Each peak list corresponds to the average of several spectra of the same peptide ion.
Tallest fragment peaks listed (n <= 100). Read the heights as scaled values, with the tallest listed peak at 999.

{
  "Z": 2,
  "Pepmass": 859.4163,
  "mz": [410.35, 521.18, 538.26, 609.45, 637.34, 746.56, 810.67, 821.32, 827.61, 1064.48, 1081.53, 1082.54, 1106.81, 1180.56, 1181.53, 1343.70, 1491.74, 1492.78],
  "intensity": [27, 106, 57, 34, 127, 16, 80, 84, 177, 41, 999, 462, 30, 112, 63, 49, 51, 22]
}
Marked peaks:
  521.18 b4-NH3
  609.45 a5
  637.34 b5
  1081.53 y9
  1082.54 y9 13C
  1180.56 y10
  1181.53 y10 13C
  1343.70 y11
ID: QVFYVPTNDVNMYK
Estimated probability: 0.90
Mods: none
Formula: C79H116N18O23S
Theoretical neutral mass: 1716.8181 Da
Cleavages seen: 3 of 13
Order not fixed by the main ion series: Q1-F3, P6-K14

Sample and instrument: The sample under study is from Plasmodium falciparum. The experiment used CID for fragmentation. Fragment m/z values are accurate only to about 0.5.